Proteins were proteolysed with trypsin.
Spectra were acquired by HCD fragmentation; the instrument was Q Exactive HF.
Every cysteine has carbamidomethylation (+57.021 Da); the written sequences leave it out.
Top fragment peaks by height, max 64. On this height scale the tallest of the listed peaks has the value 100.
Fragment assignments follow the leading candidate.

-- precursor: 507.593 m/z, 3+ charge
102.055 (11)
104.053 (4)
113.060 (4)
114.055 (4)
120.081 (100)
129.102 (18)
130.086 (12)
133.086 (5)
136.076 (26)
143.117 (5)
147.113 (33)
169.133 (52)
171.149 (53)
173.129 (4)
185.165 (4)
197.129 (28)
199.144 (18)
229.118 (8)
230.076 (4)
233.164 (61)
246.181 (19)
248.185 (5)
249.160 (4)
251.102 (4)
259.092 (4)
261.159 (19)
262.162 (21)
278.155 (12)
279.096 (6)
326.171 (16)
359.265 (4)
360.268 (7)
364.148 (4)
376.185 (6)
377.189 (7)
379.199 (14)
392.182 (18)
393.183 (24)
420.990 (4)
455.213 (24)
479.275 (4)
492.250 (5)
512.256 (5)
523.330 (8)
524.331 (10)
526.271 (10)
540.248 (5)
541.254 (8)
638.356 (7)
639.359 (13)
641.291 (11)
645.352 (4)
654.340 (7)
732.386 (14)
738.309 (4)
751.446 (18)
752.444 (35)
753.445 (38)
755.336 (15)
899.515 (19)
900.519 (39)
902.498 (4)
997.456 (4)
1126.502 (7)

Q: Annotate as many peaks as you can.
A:
147.11,y1
278.16,y2
379.20,y3
526.27,y4
641.29,y5
755.34,y6
997.46,y8
1126.50,y9
199.14,b2
129.10,y1-18
130.09,y1-17
738.31,y6-17
171.15,a2
326.17,int(PVE)
364.15,int(DFT)
455.21,int(PVEE)
102.06,imm. E
104.05,imm. M
120.08,imm. F

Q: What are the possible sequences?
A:
1. VVPVEELNDFTMK, probability 0.99

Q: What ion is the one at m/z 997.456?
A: m/z 997.456 is labelled y8, which refers to the last 8 residues (ELNDFTMK), charge 1+.